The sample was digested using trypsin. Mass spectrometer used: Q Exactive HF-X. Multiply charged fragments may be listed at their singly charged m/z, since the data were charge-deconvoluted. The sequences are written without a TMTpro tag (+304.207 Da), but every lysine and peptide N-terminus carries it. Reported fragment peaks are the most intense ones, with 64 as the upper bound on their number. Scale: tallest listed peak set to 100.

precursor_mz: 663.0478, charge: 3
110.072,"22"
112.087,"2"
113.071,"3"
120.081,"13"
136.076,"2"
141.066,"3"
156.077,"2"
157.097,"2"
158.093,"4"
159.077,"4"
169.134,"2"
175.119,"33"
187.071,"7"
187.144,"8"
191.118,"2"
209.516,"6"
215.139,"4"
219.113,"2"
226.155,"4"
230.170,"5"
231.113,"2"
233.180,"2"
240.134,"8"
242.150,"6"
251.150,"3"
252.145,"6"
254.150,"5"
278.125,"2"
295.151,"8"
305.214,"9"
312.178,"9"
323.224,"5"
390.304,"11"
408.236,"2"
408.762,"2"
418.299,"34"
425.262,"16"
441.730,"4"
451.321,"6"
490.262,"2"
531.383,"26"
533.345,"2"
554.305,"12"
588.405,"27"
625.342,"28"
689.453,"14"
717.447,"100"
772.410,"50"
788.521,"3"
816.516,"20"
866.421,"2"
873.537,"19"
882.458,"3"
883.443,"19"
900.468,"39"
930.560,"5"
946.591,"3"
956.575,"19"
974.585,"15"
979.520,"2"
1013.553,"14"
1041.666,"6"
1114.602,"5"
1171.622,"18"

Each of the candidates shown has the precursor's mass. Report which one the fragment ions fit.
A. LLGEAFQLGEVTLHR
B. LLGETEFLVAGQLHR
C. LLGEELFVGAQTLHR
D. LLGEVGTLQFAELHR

D, LLGEVGTLQFAELHR. Matching b and y ions: 7 for A, 7 for B, 7 for C and 17 for D.

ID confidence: secure, 99%
Peak identities:
717.45 → b4
772.41 → y6
900.47 → y7
418.30 → b1
175.12 → y1
625.34 → y5
588.41 → b3
531.38 → b2
110.07 → immonium H
816.52 → b5
956.58 → b7-H2O
873.54 → b6
883.44 → y7-NH3
1171.62 → y10
425.26 → y3
974.59 → b7
1013.55 → y8
689.45 → a4
120.08 → immonium F
554.31 → y4
390.30 → a1
312.18 → y2
305.21 → intact tag
187.14 → TL-CO internal
295.15 → y2-NH3
187.07 → GE internal
242.15 → LQ internal
1114.60 → y9
159.08 → GT internal
441.73 → y7-H2O++
158.09 → y1-NH3
215.14 → TL internal
882.46 → y7-H2O
946.59 → a7
788.52 → a5
251.15 → LH internal
141.07 → GT-H2O internal
191.12 → FA-CO internal
408.24 → y3-NH3
157.10 → VG internal
219.11 → FA internal
112.09 → immonium R-NH3